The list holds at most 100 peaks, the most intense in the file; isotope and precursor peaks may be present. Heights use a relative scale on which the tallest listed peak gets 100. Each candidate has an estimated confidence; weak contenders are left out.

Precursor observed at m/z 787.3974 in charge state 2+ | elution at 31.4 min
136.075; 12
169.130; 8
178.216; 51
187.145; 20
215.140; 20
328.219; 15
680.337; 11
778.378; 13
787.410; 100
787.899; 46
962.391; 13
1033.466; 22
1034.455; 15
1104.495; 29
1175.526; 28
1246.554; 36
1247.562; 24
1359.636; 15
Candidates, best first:
  TLIAAAAASDAYGAGTK with a sodium ion in place of a proton (+21.982 Da); the site is not settled (possible, 40%)
  other (possible, 60%)
Precursor neutral mass: 1572.780 Da
What each peak is: 136.08 = Imm-Y, 187.15 = a2, 215.14 = b2, 328.22 = b3, 680.34 = y15++, 778.38 = precursor-H2O++, 1033.47 = y11, 1104.50 = y12, 1175.53 = y13, 1246.55 = y14, 1247.56 = y14 13C, 1359.64 = y15

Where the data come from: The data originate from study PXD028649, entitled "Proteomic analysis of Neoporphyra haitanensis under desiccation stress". Sampled organism(s): Pyropia haitanensis. Sample conditions: material: thalli; treatment: hydrated (control). Cleaved with trypsin. These are HCD spectra acquired on Orbitrap Fusion Lumos.